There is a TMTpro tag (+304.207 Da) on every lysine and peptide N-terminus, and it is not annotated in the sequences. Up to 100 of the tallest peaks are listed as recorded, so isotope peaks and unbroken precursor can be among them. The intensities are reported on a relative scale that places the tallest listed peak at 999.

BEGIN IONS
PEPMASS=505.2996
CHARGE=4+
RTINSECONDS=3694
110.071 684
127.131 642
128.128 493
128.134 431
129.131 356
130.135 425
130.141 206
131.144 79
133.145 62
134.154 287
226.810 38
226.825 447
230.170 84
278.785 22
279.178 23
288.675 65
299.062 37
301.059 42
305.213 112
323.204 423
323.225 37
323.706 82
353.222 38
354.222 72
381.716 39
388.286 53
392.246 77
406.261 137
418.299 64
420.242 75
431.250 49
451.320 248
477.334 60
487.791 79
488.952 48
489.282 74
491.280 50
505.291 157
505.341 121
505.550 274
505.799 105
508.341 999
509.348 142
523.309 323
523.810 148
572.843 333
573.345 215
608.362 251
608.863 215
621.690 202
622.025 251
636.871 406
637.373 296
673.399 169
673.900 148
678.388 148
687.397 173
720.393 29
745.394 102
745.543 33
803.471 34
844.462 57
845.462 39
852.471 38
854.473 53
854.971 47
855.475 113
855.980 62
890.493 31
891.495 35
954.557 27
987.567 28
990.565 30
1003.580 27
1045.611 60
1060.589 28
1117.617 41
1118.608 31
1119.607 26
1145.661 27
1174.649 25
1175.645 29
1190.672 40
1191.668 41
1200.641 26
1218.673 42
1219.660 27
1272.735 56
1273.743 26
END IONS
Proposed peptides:
- DRWVLAVAGTHGK (secure, 99%)
PTMs: only the fixed ones
Formula: C79[13C]14H150N22[15N]4O23
Monoisotopic mass: 2017.1718 Da
Precursor error: -1.3 ppm
Bonds covered: 12 of 12
Precursor neutral mass: 2017.169 Da
Explained peaks: 110.071 is Imm-H; 127.131 is tag reporter; 128.128 is tag reporter; 128.134 is tag reporter; 129.131 is tag reporter; 130.135 is tag reporter; 130.141 is tag reporter; 131.144 is tag reporter; 133.145 is tag reporter; 134.154 is tag reporter; 288.675 is b2(2+); 305.213 is cleaved tag; 323.204 is y3(2+); 323.706 is y3(2+) 13C; 381.716 is b3(2+); 392.246 is a1; 420.242 is b1; 431.250 is b4(2+); 451.320 is y1; 487.791 is b5(2+); 508.341 is y2; 509.348 is y2 13C; 523.309 is b6(2+); 523.810 is b6(2+) 13C; 572.843 is b7(2+); 573.345 is b7(2+) 13C; 608.362 is b8(2+); 608.863 is b8(2+) 13C; 636.871 is b9(2+); 637.373 is b9(2+) 13C; 673.399 is precursor(3+); 678.388 is b10-18(2+); 687.397 is b10(2+); 745.394 is b3-17; 803.471 is y5; 844.462 is b4-17; 845.462 is b4-17 13C; 1045.611 is b6; 1272.735 is b9; 1273.743 is b9 13C

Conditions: The digest was prepared with trypsin. The mass spectrometer was Orbitrap Fusion Lumos.